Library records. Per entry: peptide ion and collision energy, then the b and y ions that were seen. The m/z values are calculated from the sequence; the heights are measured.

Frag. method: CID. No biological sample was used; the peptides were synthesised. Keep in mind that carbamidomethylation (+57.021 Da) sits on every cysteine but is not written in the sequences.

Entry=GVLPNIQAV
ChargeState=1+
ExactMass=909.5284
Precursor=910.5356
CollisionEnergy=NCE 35
270.181:1 b_3
317.182:1 y_3
367.234:1 b_4
430.266:1 y_4
481.277:2 b_5
544.309:1 y_5
594.361:26 b_6
641.362:100 y_6
722.420:23 b_7
754.446:26 y_7
793.457:37 b_8
853.514:1 y_8

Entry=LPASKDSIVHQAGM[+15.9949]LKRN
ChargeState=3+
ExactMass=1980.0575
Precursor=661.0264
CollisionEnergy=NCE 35
209.132:1 y_3++
211.144:3 b_2
249.158:1 b_5++
282.181:4 b_3
289.162:3 y_2
339.192:2 y_5++
350.187:2 b_7++
369.213:5 b_4
403.221:1 y_7++
406.729:1 b_8++
417.257:6 y_3
456.263:1 b_9++
467.250:7 y_8++
497.308:12 b_5
524.793:15 b_10++
530.341:8 y_4
535.780:25 y_9++
585.314:28 y_10++
588.822:16 b_11++
612.335:39 b_6
624.341:100 b_12++
641.856:13 y_11++
652.852:14 b_13++
677.376:7 y_5
685.372:22 y_12++
699.367:2 b_7
726.369:13 b_14++
734.398:25 y_6
742.886:44 y_13++
782.911:13 b_15++
805.435:19 y_7
806.933:21 y_14++
812.451:16 b_8
846.959:12 b_16++
850.449:97 y_15++
885.968:77 y_16++
911.520:10 b_9
925.009:20 b_17++
933.493:16 y_8
934.494:29 y_17++
1048.579:5 b_10
1070.552:4 y_9
1169.621:1 y_10
1176.637:1 b_11
1369.737:1 y_12

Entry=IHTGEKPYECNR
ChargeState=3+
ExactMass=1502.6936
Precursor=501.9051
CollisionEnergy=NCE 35
175.119:1 y_1
205.113:1 b_4++
251.150:27 b_2
289.162:1 y_2
289.621:1 y_4++
352.198:3 b_3
371.153:1 y_5++
382.208:1 b_7++
409.219:1 b_4
419.679:10 y_6++
449.193:2 y_3
483.727:3 y_7++
528.261:1 b_9++
538.262:1 b_5
548.248:1 y_8++
576.759:19 y_9++
578.235:4 y_4
627.283:100 y_10++
665.298:1 b_11++
666.357:2 b_6
695.812:2 y_11++
741.298:1 y_5
838.351:6 y_6
966.446:1 y_7
1152.510:1 y_9

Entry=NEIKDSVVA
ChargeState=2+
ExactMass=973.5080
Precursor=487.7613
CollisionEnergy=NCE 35
189.123:25 y_2
243.140:10 b_4++
244.093:32 b_2
288.192:1 y_3
357.177:22 b_3
366.219:1 y_7++
375.224:2 y_4
393.703:13 b_7++
430.740:6 y_8++
443.237:100 b_8++
490.251:1 y_5
600.299:2 b_5
618.346:29 y_6
687.331:1 b_6
731.430:64 y_7
786.399:80 b_7
860.472:1 y_8
885.468:5 b_8

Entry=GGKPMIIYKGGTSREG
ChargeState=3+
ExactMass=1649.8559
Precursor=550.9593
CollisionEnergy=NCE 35
181.095:1 y_3++
205.082:1 y_2
243.145:2 b_3
275.135:1 y_5++
332.156:1 y_7++
340.198:1 b_4
349.207:1 b_7++
361.183:1 y_3
396.204:4 y_8++
448.215:2 y_4
471.238:2 b_5
477.736:4 y_9++
523.297:3 b_10++
534.278:5 y_10++
551.807:1 b_11++
584.323:4 b_6
590.820:2 y_11++
606.284:4 y_6
656.340:3 y_12++
663.306:29 y_7
697.407:8 b_7
704.866:100 y_13++
768.914:1 y_14++
788.419:1 b_15++
791.401:4 y_8
797.424:1 y_15++
860.470:9 b_8
954.464:3 y_9
988.565:1 b_9
1067.548:1 y_10
1180.632:1 y_11
1311.673:1 y_12

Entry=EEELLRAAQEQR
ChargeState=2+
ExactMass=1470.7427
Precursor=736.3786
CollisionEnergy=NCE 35
259.092:1 b_2
303.178:78 y_2
388.135:6 b_3
421.224:2 b_7++
432.220:5 y_3
486.273:2 y_8++
501.219:3 b_4
520.772:1 b_9++
542.815:65 y_9++
560.279:14 y_4
585.293:1 b_10++
607.336:98 y_10++
614.303:3 b_5
631.316:22 y_5
649.323:1 b_11++
671.857:84 y_11++
702.353:51 y_6
770.404:16 b_6
841.441:37 b_7
858.454:4 y_7
912.479:19 b_8
971.538:1 y_8
1040.537:21 b_9
1169.580:100 b_10
1213.665:1 y_10
1297.638:21 b_11

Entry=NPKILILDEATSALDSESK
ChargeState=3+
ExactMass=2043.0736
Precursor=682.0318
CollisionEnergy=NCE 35
212.103:1 b_2
227.145:4 b_4++
234.145:17 y_2
283.127:1 y_5++
340.198:7 b_3
340.229:7 b_6++
363.187:9 y_3
375.187:2 y_7++
396.771:5 b_7++
418.703:3 y_8++
450.219:51 y_4
453.282:6 b_4
454.284:8 b_8++
469.227:14 y_9++
504.746:8 y_10++
518.805:25 b_9++
554.324:61 b_10++
565.246:92 y_5
566.366:37 b_5
569.267:13 y_11++
604.848:82 b_11++
626.781:6 y_12++
648.364:31 b_12++
678.330:2 y_6
679.450:1 b_6
683.882:1 b_13++
739.865:10 y_14++
740.424:100 b_14++
749.368:62 y_7
792.534:24 b_7
797.938:72 b_15++
836.400:64 y_8
841.454:35 b_16++
852.949:7 y_16++
905.975:28 b_17++
907.561:21 b_8
916.996:20 y_17++
937.447:44 y_9
949.491:43 b_18++
965.523:10 y_18++
1008.484:10 y_10
1036.604:10 b_9
1107.641:10 b_10
1137.527:4 y_11
1208.688:3 b_11
1252.554:3 y_12
1295.721:1 b_12
1366.758:1 b_13